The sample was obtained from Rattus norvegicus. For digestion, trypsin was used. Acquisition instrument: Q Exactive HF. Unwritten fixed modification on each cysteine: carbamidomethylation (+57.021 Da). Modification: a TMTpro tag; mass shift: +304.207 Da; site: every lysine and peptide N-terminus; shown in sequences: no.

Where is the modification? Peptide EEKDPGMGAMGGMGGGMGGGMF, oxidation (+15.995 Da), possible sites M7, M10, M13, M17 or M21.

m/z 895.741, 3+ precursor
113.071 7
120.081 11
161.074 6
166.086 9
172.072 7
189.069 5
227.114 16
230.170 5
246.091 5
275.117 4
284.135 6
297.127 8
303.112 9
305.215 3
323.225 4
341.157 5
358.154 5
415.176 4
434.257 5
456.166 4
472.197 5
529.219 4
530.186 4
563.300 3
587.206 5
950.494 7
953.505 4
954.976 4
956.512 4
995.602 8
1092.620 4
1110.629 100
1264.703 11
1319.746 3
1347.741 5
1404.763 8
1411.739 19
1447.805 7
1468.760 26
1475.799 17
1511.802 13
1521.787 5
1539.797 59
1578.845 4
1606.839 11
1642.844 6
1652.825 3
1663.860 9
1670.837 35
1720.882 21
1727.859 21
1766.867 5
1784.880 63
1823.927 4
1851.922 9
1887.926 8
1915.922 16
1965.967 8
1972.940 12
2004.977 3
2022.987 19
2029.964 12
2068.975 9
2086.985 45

Modification site M7, peptide EEKDPGM(ox)GAMGGMGGGMGGGMF. Placement on M7 fits b7 at 1411.739, b8 at 1468.760 and b9 at 1539.797; placement on M10 does not. With the modification on M7 there is a fit to b9 at 1539.797, b10 at 1670.837 and b12 at 1784.880; with it on M13 there is not. Putting the modification on M7 matches b9 at 1539.797, b12 at 1784.880 and b16 at 2086.985; putting it on M17 does not.

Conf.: 99%
Fragment ions: immonium F (120.081) | MG-CO internal (161.074) | y1 (166.086) | GGG internal (172.072) | MG internal (189.069) | MGG internal (246.091) | y2 (297.127) | GGMG internal (303.112) | tag ion (305.215) | b1 (434.257) | b2 (563.300) | b3 (995.602) | b4-H2O (1092.620) | b4 (1110.629) | b6 (1264.703) | b7-CH4SO (1347.741) | b8-CH4SO (1404.763) | b7 (1411.739) | b8 (1468.760) | b9-CH4SO (1475.799) | a9 (1511.802) | b9-H2O (1521.787) | b9 (1539.797) | b10-CH4SO (1606.839) | a10 (1642.844) | b10-H2O (1652.825) | b11-CH4SO (1663.860) | b10 (1670.837) | b12-CH4SO (1720.882) | b11 (1727.859) | b12-H2O (1766.867) | b12 (1784.880) | b13-CH4SO (1851.922) | a13 (1887.926) | b13 (1915.922) | b15-CH4SO (1965.967) | b14 (1972.940) | b16-CH4SO (2022.987) | b15 (2029.964) | b16-H2O (2068.975) | b16 (2086.985)